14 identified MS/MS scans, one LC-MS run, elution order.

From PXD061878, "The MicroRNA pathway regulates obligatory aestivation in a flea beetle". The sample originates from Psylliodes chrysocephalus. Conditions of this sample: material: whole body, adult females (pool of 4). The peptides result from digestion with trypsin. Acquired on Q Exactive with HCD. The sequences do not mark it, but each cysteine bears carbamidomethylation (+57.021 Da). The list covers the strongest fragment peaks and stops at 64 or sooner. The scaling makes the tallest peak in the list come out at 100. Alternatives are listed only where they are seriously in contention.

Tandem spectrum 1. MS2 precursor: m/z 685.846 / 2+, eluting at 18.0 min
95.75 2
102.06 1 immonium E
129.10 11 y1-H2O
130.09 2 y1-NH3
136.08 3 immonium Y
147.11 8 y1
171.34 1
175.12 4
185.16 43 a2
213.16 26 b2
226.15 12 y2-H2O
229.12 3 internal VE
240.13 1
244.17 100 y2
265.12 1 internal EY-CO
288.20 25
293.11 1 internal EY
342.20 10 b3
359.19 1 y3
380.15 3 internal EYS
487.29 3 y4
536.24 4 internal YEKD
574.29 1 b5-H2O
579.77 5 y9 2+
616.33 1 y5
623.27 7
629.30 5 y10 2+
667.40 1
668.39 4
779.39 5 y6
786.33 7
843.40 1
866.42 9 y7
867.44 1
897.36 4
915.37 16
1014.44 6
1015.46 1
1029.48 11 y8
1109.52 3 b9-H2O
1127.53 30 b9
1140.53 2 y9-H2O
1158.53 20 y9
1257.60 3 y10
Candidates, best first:
1. IVEYSYEKDPK (99%)
PTMs: none; Chemical formula: C63H95N13O21; Calculated mass: 1369.6765 Da; Explained intensity: 80%; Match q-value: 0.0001

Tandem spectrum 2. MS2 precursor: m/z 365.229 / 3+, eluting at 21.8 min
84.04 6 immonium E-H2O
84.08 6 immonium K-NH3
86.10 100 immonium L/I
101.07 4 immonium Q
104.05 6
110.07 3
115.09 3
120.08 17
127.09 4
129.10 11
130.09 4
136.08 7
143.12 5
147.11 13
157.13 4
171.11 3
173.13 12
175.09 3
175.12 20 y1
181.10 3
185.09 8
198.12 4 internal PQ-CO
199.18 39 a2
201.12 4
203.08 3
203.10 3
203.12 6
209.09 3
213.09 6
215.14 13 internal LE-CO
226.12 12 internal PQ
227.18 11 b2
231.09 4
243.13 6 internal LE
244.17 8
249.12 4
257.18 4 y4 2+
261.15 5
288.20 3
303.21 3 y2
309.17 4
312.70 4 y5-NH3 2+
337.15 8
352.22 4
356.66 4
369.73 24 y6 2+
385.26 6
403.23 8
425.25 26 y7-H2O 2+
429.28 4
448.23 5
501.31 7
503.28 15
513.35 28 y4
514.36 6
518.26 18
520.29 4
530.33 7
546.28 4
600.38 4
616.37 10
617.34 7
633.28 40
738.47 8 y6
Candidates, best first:
1. LLEPQPLKR (98%)
PTMs: none; Chemical formula: C50H88N14O13; Calculated mass: 1092.6655 Da; Explained intensity: 50%; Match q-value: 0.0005

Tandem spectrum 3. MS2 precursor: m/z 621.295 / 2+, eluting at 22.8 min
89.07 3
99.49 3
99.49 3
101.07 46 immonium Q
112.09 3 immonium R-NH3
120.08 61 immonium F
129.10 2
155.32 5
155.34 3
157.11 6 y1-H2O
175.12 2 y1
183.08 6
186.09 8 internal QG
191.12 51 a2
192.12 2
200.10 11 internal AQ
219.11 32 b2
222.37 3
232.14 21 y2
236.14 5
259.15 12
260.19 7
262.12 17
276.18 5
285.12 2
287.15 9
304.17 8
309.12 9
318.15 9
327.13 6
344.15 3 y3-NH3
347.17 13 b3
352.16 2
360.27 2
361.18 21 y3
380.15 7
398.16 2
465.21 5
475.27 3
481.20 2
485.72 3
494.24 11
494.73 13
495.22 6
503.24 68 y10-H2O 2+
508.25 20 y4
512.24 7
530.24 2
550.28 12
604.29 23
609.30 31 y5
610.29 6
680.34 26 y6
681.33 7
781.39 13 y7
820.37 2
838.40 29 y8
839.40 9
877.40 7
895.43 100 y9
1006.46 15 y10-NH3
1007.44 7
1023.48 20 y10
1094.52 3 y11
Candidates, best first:
1. FAQGGTATFEGR (90%)
PTMs: none; Chemical formula: C54H80N16O18; Calculated mass: 1240.5836 Da; Explained intensity: 70%; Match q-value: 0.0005

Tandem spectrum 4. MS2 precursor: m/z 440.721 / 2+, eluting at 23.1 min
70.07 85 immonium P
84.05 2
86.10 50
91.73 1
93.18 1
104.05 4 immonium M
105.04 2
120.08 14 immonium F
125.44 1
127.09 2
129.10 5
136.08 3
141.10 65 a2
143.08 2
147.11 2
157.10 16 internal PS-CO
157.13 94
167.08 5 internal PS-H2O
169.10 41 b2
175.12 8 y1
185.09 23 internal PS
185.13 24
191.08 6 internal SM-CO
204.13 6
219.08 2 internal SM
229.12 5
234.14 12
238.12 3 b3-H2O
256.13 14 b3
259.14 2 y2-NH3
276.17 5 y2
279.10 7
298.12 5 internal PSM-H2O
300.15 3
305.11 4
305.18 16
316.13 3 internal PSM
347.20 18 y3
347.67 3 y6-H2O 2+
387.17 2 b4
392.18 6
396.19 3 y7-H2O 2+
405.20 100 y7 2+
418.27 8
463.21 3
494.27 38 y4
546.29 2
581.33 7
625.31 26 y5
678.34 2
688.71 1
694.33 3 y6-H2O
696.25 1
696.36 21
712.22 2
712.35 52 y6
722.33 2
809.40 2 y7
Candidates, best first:
1. APSMFATR (99%)
PTMs: none; Chemical formula: C38H61N11O11S; Calculated mass: 879.4273 Da; Explained intensity: 65%; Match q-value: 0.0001

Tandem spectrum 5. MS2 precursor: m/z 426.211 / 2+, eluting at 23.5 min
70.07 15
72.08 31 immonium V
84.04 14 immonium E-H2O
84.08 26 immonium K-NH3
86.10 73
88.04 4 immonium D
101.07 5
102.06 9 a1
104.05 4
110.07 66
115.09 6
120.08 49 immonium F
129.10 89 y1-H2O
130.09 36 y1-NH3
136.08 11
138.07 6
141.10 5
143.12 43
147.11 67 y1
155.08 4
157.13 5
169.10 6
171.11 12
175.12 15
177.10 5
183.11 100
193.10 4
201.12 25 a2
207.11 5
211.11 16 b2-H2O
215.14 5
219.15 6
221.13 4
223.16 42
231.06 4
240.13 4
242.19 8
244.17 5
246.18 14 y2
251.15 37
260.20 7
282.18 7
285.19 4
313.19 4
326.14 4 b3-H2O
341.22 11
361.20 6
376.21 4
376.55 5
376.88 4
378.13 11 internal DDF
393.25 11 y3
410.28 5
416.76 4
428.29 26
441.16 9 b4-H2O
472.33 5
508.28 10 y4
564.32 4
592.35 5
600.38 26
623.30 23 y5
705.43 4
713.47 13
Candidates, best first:
1. EVDDFVK (98%)
PTMs: none; Chemical formula: C38H58N8O14; Calculated mass: 850.4072 Da; Explained intensity: 41%; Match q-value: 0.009

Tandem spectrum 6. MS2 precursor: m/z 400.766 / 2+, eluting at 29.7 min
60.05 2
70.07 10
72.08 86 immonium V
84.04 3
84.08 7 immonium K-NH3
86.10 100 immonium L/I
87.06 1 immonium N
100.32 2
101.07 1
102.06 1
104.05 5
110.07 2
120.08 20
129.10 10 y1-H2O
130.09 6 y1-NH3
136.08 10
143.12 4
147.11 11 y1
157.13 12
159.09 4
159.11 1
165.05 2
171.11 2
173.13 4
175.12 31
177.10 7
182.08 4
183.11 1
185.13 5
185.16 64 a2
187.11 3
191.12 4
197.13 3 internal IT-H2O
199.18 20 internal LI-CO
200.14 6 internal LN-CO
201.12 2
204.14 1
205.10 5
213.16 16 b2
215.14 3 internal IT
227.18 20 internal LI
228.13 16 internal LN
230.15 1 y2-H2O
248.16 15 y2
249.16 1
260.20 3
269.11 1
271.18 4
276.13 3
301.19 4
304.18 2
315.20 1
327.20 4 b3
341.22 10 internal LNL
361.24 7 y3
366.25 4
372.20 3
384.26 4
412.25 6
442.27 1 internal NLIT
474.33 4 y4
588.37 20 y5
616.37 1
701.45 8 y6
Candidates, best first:
1. VLNLITK (99%)
PTMs: none; Chemical formula: C37H69N9O10; Calculated mass: 799.5167 Da; Explained intensity: 70%; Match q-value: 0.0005

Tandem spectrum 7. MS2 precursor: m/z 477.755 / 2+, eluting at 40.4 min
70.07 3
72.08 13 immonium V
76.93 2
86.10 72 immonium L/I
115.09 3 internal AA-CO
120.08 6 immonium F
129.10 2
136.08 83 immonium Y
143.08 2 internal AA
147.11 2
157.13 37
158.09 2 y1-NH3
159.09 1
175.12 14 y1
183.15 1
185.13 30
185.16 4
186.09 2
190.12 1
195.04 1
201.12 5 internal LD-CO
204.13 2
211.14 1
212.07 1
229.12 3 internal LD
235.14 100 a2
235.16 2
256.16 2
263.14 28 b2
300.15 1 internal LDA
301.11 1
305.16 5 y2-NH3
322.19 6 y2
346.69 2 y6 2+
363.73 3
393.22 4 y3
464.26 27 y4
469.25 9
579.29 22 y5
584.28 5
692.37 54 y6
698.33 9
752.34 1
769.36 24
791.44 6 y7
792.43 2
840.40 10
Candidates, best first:
1. YVLDAAFR (99%)
PTMs: none; Chemical formula: C45H67N11O12; Calculated mass: 953.4971 Da; Explained intensity: 74%; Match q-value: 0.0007
Another precursor seems to contribute: LAANDFFR (2+, m/z 477.25): b2 185.13 | b3 256.16 | y3 469.25 | y4 584.28 | y5 698.33 | y6 769.36 | y7 840.40

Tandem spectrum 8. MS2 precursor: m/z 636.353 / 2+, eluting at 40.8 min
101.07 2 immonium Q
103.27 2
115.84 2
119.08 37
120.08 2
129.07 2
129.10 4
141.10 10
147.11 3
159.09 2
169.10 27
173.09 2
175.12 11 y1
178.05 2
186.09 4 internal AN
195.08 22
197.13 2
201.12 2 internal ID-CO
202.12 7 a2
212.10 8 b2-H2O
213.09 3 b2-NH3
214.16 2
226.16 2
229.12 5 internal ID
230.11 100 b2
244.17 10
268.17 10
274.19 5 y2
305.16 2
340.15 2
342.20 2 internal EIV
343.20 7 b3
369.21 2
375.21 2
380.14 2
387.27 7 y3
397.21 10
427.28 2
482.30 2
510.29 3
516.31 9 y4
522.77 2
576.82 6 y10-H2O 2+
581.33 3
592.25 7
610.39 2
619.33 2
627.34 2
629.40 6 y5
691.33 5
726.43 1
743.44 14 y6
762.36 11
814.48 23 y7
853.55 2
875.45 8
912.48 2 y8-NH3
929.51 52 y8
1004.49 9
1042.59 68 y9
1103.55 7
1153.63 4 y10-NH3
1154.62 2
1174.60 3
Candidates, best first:
1. TQIDANLEIVR (99%)
PTMs: none; Chemical formula: C54H94N16O19; Calculated mass: 1270.6881 Da; Explained intensity: 60%; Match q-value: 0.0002

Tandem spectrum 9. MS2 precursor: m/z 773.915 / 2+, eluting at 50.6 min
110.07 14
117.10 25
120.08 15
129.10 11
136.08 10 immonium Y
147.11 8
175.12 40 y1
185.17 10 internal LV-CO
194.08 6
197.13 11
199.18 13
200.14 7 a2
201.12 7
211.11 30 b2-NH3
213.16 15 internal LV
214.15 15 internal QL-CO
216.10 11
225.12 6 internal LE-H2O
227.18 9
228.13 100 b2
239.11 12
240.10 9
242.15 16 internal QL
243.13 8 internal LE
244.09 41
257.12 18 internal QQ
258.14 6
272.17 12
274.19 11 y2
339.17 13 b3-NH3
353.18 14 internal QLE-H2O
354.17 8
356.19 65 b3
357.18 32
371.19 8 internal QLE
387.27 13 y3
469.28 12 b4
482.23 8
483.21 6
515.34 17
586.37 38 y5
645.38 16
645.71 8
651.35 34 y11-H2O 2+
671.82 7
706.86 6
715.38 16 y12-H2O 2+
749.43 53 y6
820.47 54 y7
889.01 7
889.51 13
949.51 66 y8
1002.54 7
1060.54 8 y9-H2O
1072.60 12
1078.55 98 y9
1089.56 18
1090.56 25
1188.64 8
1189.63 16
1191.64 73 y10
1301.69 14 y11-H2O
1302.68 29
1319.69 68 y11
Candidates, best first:
1. VQQLEEAYAQLVR (99%)
PTMs: none; Chemical formula: C68H111N19O22; Calculated mass: 1545.8151 Da; Explained intensity: 67%; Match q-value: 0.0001

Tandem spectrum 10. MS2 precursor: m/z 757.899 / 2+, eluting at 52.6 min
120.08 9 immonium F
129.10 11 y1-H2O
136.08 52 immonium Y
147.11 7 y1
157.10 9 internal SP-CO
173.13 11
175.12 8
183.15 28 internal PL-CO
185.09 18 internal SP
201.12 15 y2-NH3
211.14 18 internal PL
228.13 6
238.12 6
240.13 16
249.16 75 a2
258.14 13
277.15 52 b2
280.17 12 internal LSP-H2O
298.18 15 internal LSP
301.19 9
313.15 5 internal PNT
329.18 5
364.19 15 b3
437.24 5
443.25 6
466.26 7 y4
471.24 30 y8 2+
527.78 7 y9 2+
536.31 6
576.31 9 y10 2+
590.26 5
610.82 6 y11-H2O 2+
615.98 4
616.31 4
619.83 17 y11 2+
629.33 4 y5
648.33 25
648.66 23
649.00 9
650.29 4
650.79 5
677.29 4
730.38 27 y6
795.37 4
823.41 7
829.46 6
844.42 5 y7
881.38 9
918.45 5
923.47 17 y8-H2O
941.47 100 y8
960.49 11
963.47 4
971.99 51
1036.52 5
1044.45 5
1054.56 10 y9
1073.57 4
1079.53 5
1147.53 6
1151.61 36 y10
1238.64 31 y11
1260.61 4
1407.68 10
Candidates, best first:
1. YLSPLPNTYTFAK (99%)
PTMs: none; Chemical formula: C73H107N15O20; Calculated mass: 1513.7817 Da; Explained intensity: 68%; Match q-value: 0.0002
Another precursor seems to contribute: ISGAPPELVFLNDKEEEVER (3+, m/z 757.72): y1 175.12 | b3 258.14 | b4 329.18 | y7 918.45 | y9 1147.53 | y10 1260.61 | y11 1407.68

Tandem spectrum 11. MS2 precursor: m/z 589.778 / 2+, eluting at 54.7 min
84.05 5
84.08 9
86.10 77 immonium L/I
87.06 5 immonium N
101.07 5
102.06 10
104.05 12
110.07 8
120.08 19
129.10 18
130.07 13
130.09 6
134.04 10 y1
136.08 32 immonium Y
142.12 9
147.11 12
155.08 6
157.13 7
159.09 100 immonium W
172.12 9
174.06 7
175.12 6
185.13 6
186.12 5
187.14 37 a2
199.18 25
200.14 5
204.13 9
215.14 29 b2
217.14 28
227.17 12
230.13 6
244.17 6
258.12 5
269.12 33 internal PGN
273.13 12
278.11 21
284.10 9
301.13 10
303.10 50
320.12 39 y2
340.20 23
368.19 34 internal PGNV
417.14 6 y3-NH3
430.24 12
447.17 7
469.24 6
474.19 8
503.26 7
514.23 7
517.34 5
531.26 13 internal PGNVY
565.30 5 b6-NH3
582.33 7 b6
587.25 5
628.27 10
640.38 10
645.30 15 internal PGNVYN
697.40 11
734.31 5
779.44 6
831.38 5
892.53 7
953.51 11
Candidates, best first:
1. ITPGNVYNWD (90%)
PTMs: none; Chemical formula: C54H75N13O17; Calculated mass: 1177.5404 Da; Explained intensity: 46%; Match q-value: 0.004

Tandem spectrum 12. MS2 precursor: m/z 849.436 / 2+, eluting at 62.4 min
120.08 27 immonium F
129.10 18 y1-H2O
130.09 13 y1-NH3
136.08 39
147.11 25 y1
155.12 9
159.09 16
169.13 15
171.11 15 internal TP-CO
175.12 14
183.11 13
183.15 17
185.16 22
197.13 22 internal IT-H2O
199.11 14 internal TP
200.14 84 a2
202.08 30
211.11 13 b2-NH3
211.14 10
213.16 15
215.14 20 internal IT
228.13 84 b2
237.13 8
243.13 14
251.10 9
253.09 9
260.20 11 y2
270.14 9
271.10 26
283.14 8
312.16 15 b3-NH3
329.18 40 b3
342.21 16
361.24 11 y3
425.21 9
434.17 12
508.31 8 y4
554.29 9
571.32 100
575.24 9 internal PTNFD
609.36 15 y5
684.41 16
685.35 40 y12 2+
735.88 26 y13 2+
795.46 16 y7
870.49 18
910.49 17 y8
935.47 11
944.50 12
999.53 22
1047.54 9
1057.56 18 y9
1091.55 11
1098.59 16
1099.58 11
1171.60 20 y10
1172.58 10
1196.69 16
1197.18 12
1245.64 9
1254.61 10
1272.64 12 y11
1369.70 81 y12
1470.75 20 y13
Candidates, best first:
1. NITPTNFDSVTFTLK (90%)
PTMs: none; Chemical formula: C77H120N18O25; Calculated mass: 1696.8672 Da; Explained intensity: 53%; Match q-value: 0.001

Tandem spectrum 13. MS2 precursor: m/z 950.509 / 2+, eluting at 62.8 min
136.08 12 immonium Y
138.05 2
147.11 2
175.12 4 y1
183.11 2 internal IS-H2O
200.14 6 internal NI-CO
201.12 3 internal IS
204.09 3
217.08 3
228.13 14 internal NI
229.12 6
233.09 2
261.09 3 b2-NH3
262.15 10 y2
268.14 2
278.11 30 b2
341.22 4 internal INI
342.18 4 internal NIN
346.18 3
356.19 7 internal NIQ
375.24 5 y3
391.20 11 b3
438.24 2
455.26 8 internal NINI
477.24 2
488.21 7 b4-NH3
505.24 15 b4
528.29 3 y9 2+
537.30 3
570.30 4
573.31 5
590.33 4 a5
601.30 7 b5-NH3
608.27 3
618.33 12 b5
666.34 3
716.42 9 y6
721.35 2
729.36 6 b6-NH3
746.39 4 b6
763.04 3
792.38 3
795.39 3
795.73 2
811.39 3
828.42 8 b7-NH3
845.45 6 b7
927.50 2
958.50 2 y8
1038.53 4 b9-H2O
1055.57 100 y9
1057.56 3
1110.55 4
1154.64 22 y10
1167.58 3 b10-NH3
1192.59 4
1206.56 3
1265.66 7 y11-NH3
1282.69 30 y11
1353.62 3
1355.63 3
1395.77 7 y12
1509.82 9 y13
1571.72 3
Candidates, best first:
1. YNINIQVPNQPMLISR (99%)
PTMs: none; Chemical formula: C84H138N24O24S; Calculated mass: 1899.0037 Da; Explained intensity: 82%; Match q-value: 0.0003

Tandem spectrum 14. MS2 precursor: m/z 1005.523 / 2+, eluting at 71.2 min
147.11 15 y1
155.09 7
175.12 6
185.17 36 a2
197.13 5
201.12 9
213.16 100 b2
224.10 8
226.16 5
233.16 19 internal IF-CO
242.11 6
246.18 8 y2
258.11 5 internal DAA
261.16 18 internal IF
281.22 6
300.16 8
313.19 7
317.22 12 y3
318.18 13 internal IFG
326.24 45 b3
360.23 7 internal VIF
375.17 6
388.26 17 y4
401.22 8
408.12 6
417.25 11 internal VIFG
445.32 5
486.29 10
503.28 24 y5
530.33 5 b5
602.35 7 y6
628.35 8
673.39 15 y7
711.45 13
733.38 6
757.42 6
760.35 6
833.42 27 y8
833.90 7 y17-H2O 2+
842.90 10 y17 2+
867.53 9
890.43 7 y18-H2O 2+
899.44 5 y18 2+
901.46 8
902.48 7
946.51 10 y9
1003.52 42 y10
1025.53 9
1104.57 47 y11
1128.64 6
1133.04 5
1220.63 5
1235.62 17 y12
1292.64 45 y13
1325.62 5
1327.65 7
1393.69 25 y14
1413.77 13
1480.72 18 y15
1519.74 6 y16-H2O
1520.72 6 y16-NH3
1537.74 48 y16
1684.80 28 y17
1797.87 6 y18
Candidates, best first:
1. IVIFGSTGMTGLCAVDAAVK (99%)
PTMs: only the fixed ones; Chemical formula: C88H148N22O27S2; Calculated mass: 2009.0326 Da; Explained intensity: 77%; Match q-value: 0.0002